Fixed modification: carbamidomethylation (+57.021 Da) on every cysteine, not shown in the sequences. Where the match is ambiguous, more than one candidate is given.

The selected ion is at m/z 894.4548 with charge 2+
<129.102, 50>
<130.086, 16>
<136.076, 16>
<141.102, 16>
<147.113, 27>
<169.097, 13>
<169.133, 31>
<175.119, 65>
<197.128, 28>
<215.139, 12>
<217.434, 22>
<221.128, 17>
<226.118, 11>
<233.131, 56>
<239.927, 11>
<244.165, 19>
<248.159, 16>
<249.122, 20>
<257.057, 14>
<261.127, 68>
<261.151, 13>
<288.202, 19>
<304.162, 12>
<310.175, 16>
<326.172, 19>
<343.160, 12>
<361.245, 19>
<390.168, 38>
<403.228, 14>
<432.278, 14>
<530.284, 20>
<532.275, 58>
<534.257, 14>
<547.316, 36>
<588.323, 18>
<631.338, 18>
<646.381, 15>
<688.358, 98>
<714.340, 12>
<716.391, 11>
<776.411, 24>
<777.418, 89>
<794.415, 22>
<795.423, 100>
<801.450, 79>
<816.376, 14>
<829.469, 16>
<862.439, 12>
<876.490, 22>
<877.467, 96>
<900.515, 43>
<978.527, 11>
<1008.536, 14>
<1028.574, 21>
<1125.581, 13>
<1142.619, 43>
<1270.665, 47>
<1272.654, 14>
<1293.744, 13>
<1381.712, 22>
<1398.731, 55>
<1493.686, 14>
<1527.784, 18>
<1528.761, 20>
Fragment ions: 175.119 [y1], 197.128 [b2-64], 233.131 [a2], 261.127 [b2], 304.162 [y2], 326.172 [b3-64], 390.168 [b3], 403.228 [y3], 532.275 [y4], 631.338 [y5], 688.358 [y6], 801.450 [y7], 900.515 [y8], 1028.574 [y9], 1125.581 [y10-17], 1142.619 [y10], 1270.665 [y11], 1381.712 [y12-17], 1398.731 [y12], 1527.784 [y13]
Peptide candidates:
#1 M[Oxidation]LEQQNQVLGVEVER (confident, 99%)
Precursor mass error: +3.7 ppm
Explained intensity: 45%
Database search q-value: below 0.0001
Source protein: Desmin b (desmb, Q05AI8)
Taxon: Danio rerio
Neutral mass: 1786.895 Da

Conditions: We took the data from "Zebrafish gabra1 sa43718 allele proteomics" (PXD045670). The sample analysed here came from Danio rerio. TCA precipitation, PreOmics iST tryptic digestion, C18 nanoLC (180 min gradient), Q Exactive Plus DDA top10 positive mode, label-free spectral counts. The sample: material: whole brain homogenate. Cleaved with trypsin.